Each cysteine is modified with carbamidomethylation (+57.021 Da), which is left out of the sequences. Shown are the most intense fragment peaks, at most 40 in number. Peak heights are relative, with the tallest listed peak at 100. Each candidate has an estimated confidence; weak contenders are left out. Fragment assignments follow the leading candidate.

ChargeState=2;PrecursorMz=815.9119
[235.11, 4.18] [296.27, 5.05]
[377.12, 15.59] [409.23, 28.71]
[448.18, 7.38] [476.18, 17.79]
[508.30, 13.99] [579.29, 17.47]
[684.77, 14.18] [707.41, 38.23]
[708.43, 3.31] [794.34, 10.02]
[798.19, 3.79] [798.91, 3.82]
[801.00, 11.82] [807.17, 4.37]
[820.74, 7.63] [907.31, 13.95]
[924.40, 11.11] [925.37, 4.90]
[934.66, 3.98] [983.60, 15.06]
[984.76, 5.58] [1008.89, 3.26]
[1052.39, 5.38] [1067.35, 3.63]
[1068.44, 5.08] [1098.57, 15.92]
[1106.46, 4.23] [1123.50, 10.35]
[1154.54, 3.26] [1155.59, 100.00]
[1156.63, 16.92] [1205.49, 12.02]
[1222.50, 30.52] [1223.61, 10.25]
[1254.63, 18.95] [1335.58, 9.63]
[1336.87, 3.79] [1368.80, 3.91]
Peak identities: 296.27 y2 +DR(+6) | 409.23 y3 +L | 508.30 y4 +V | 579.29 y5 +A | 707.41 y6 +Q | 983.60 y8 +YI | 1098.57 y9 +D | 1155.59 y10 +G | 1254.63 y11 +V | 1368.80 y12 +N | 684.77 y12++ | 377.12 b3 +DFN | 476.18 b4 +V | 924.40 b8 | 1052.39 b9 +Q | 1123.50 b10 +A | 1222.50 b11 +V | 1335.58 b12 +L | 794.34 b7-NH3 | 907.31 b8-NH3 | 1106.46 b10-NH3 | 1205.49 b11-NH3 | 235.11 a2 | 448.18 a4 | 708.43 y6 13C | 925.37 b8 13C | 984.76 y8 13C | 1156.63 y10 13C | 1223.61 b11 13C
Likeliest peptide: DFNVGDYIQAVLDR(+6)
Certainty: confident
Modified residues: a heavy SILAC label on R14; Precursor error: -0.1 ppm; Share of listed intensity explained: 90%; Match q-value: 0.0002; Protein's organism: Homo sapiens; Precursor neutral mass: 1629.809 Da

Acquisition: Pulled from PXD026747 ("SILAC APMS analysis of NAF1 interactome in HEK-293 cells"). Sample: Homo sapiens. Conditions of this sample: strain: Flp-In T-REx 293; material: cells; time: 3 h induction. The proteins had been digested by trypsin. Spectrometer: LTQ Orbitrap Elite. Low-resolution MS/MS; allow 0.5 m/z on fragment masses.